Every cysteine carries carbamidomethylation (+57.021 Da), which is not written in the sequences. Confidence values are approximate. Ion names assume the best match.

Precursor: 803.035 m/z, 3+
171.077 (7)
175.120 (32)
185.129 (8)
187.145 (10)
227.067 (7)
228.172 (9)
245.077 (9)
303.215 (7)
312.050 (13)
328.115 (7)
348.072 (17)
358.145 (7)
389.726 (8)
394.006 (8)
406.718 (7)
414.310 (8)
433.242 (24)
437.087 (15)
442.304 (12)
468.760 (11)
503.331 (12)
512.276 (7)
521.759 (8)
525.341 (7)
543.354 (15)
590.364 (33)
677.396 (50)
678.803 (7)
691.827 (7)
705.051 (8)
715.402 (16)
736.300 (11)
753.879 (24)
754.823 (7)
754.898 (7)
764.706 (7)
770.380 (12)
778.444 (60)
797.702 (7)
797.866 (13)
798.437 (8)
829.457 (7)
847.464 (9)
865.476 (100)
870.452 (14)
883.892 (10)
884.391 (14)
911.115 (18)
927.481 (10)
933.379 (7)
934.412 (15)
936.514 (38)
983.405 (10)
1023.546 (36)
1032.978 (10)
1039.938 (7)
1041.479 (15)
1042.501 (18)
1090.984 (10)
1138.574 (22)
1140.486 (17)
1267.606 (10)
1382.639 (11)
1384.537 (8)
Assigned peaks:
y1+ 175.12
internal ED-H2O 227.07
b2+ 228.17
internal ED 245.08
y2+ 303.22
y7++ 389.73
a4+ 414.31
y8++ 433.24
b4+ 442.30
y9++ 468.76
y4+ 503.33
y10++ 512.28
b10-H3PO4++ 521.76
b5-H2O+ 525.34
b5+ 543.35
y5+ 590.36
y6+ 677.40
y13++ 691.83
b7+ 715.40
b13++ 736.30
precursor-H3PO4+++ 770.38
y7+ 778.44
y15-H3PO4++ 797.87
b8-H3PO4+ 798.44
y8-H2O+ 847.46
y8+ 865.48
y17-H3PO4++ 883.89
y17-H3PO4++ 13C 884.39
b9-H3PO4+ 927.48
y18-H3PO4++ 934.41
y9+ 936.51
y18++ 983.41
y10+ 1023.55
y19++ 1039.94
y20-H3PO4++ 1041.48
b10-H3PO4+ 1042.50
y11+ 1138.57
b10+ 1140.49
y12+ 1267.61
y13+ 1382.64
ID: KVTLTGDT[Phospho]EDEDSASTSSSLKR, probability 0.99
Formula: C93H160N27O45P
Calculated monoisotopic mass: 2406.0799 Da
Intensity explained: 75%
Bonds covered: 17 of 21
Order not fixed by the main ion series: K1-V2, G6-D7, T8-E9, S19-L20

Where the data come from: Species listed for the study: Saccharomyces cerevisiae and Homo sapiens. Acquisition instrument: Orbitrap Fusion Lumos.